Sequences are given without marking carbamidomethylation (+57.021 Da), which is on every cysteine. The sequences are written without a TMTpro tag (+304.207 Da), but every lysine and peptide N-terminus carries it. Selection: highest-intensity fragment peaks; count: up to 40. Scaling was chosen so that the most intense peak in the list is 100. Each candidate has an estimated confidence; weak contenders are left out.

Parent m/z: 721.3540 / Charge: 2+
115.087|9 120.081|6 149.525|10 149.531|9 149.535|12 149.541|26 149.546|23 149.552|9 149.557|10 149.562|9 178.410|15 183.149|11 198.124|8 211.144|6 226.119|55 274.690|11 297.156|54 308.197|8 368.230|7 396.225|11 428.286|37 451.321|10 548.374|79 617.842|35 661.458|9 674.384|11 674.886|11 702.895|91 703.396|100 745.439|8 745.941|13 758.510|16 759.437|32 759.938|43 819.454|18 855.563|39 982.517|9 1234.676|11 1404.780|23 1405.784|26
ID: QSALDYFM(ox)F 30%
Neutral mass: 1440.693 Da
Assigned peaks: 120.081 = F immonium, 819.454 = b5, 982.517 = b6

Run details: The biological source of the sample is Homo sapiens. Sample conditions: strain: HCT116; material: cell lysate; extract: soluble fraction after 48-58 °C heat gradient; multiplexed treatments: water control, O-acetyl-ADP-ribose, ADP-ribose, nicotinamide, NAD, AMP (1 mM each). Protease: trypsin. The instrument in this experiment was Orbitrap Fusion Lumos; ions were fragmented by HCD.